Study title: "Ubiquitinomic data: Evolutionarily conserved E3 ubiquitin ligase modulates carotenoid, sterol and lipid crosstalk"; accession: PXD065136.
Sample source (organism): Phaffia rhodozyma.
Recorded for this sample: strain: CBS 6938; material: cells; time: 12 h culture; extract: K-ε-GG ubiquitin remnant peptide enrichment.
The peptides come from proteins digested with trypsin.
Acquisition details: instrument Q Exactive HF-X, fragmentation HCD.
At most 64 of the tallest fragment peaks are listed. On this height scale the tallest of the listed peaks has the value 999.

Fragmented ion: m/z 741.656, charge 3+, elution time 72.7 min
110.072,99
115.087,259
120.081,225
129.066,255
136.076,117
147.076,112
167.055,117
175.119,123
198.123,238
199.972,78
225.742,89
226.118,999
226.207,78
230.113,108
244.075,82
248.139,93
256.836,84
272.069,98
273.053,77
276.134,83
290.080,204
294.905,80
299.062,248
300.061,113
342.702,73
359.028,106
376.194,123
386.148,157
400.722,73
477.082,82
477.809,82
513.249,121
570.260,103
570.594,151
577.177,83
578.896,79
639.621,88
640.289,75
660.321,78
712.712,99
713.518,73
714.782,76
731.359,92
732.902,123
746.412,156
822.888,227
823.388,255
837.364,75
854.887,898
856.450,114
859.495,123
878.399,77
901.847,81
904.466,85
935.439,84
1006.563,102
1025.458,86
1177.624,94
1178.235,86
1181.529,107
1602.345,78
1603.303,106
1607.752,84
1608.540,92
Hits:
#1 EC[Carbamidomethyl]PQPQC[Carbamidomethyl]GAGIFM[Oxidation]AFHSNR	99%
Modifications: carbamidomethylation on C2, carbamidomethylation on C7 and oxidation on M13
Elemental formula: C93H139N29O29S3
Calculated monoisotopic mass: 2221.9456 Da
Share of listed intensity explained: 32%
Backbone bonds with an ion: 9 of 18
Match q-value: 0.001
Protein match: Ubiquitin-40s ribosomal protein s31 fusion protein (A0A0F7SE89)
Taxon: Phaffia rhodozyma
Measured neutral mass: 2221.946 Da
Ion assignments: immonium H = 110.072 | immonium F = 120.081 | y1 = 175.119 | b2-18 = 272.069 | b2 = 290.080 | y3 = 376.194 | internal C[Carbamidomethyl]PQ = 386.148 | y4 = 513.249 | y5 = 660.321 | y6 = 731.359 | y15-64^2+ = 822.888 | y15-64^2+ iso1 = 823.388 | y15^2+ = 854.887 | y7 = 878.399 | y8 = 1025.458